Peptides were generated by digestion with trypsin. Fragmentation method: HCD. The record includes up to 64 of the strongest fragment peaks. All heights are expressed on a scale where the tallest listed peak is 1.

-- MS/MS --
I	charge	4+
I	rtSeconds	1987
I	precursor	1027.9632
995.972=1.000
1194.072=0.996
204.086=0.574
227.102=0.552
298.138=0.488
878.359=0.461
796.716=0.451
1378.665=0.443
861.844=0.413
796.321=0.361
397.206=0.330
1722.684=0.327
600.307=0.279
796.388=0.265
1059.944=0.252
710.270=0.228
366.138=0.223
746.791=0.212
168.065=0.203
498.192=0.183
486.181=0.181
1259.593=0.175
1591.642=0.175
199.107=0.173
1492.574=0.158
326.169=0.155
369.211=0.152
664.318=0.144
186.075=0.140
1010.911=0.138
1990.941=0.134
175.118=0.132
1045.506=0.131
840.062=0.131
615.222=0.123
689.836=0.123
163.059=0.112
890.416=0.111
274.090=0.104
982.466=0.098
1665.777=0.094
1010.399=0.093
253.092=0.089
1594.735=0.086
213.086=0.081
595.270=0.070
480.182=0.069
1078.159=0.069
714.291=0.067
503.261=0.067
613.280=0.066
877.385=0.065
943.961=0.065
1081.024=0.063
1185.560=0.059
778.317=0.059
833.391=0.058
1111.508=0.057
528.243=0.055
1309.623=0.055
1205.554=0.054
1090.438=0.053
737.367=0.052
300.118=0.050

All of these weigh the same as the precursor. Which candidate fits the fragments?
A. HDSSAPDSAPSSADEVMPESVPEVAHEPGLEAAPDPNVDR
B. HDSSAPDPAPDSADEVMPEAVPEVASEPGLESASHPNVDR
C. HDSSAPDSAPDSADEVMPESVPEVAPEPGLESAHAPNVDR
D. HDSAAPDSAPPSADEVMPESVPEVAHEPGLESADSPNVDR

Answer: B
Matched b and y fragment ions: 7 for A, 31 for B, 7 for C and 5 for D.

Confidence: high
Assigned peaks: y1 (175.12), int. PE-28 (199.11), int. PD (213.09), int. PE (227.10), b2 (253.09), int. PEA (298.14), int. PDS (300.12), int. VPE (326.17), int. PEAV (397.21), b5-18 (480.18), int. PDSAD (486.18), b5 (498.19), y5 (600.31), int. PEVASE (613.28), int. PDSADE (615.22), y19^3 (664.32), y13^2 (689.84), b7 (710.27), y6 (737.37), b15^2 (746.79), b16^2 (796.32), y23^3 (796.39), y23^3+i (796.72), y16^2 (833.39), y24^3 (840.06), b17^2 (861.84), b9 (878.36), y9 (982.47), y19^2 (995.97), y20^2 (1045.51), b21^2 (1059.94), y21^2 (1081.02), b11 (1090.44), y10 (1111.51), y23-17^2 (1185.56), y23^2 (1194.07), y24^2 (1259.59), y13 (1378.67), b15 (1492.57), b16 (1591.64), y15 (1594.74), y16 (1665.78), b17 (1722.68), y19 (1990.94)